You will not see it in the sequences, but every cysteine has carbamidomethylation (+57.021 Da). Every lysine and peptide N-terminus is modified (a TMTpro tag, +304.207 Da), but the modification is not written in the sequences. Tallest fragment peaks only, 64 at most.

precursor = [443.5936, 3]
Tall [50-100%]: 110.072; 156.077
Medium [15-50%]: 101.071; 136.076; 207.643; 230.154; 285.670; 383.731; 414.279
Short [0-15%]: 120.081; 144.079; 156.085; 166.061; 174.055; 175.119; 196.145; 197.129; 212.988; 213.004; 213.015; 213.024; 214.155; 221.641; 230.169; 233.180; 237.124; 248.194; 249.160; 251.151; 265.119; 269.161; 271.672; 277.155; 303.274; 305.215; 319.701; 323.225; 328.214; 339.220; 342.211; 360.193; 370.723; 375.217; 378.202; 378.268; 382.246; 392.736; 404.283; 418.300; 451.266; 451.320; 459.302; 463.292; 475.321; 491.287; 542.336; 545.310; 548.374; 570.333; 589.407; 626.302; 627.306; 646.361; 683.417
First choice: HQITYLIH 99%
PTMs: only the fixed ones
Elemental formula: C56[13C]7H98N14[15N]2O15
Calculated monoisotopic mass: 1327.7573 Da
Explained intensity: 71%
Neutral mass: 1327.759 Da
Peptide ends: one end was not made by the enzyme
Fragment assignments: 156.077 is y1 +H | 269.161 is y2 +I | 382.246 is y3 +L | 545.310 is y4 +Y | 646.361 is y5 +T | 221.641 is b1^2 +H | 570.333 is b2 +Q | 285.670 is b2^2 | 683.417 is b3 +I | 342.211 is b3^2 | 392.736 is b4^2 +T | 251.151 is y2-H2O | 277.155 is b2-NH3^2 | 383.731 is b4-H2O^2 | 414.279 is a1 | 542.336 is a2 | 237.124 is TY-CO internal | 265.119 is TY internal | 360.193 is ITY-H2O internal | 378.202 is ITY internal | 491.287 is ITYL internal | 101.071 is imm. Q | 110.072 is imm. H | 136.076 is imm. Y | 305.215 is whole tag

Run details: Material from Homo sapiens was analysed. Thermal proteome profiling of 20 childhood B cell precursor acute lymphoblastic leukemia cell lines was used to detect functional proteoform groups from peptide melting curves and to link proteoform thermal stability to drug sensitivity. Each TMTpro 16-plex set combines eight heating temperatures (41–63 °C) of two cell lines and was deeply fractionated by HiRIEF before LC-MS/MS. The enzyme used for digestion was trypsin. Instrument = Q Exactive HF; fragmentation = HCD.